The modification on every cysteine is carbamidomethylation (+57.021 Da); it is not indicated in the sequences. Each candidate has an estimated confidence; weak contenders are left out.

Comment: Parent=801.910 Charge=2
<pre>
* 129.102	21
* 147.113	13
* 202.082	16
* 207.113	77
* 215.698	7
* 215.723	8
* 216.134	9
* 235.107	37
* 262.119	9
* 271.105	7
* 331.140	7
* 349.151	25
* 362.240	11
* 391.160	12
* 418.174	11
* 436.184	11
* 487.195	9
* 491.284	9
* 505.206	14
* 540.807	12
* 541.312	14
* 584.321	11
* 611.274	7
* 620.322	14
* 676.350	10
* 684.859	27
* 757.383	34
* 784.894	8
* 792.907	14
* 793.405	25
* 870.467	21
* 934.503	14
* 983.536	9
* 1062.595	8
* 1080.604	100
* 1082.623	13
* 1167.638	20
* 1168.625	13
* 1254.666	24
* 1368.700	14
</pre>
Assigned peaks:
147.113 → y1 +K
362.240 → y3 +SK
491.284 → y4 +E
620.322 → y5 +E
757.383 → y6 +H
870.467 → y7 +L
1080.604 → y9 +PI
540.807 → y9^2+
1167.638 → y10 +S
584.321 → y10^2+
1254.666 → y11 +S
1368.700 → y12 +N
684.859 → y12^2+
235.107 → b2 +SF
349.151 → b3 +N
436.184 → b4 +S
129.102 → y1-H2O
1062.595 → y9-H2O
676.350 → y12-NH3^2+
331.140 → b3-H2O
418.174 → b4-H2O
505.206 → b5-H2O
207.113 → a2
792.907 → precursor-H2O^2+
793.405 → precursor-NH3^2+
202.082 → NS internal
216.134 → SK internal
262.119 → FN internal
541.312 → y9^2+ isotope
Suggested sequence: SFNSSPILHEESKK
Estimated confidence: 0.99
Molecular formula: C70H111N19O24 | Calculated monoisotopic mass: 1601.8049 Da | Protein's organism: Saccharomyces cerevisiae | Precursor neutral mass: 1601.805 Da

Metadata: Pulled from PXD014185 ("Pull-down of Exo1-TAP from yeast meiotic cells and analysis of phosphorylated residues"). Sample origin: Saccharomyces cerevisiae. Sample details: strain: VBD2070; material: meiotic cells; genotype: ndt80 deletion, Exo1-TAP, inducible CDC5; treatment: CDC5 induction; time: 8 h 15 min in meiosis (1 h 15 min after CDC5 induction); medium: sporulation medium; extract: Exo1-TAP pull-down, excised gel band. Protein digestion was performed with trypsin. MS instrument: Q Exactive HF-X | fragmentation: HCD.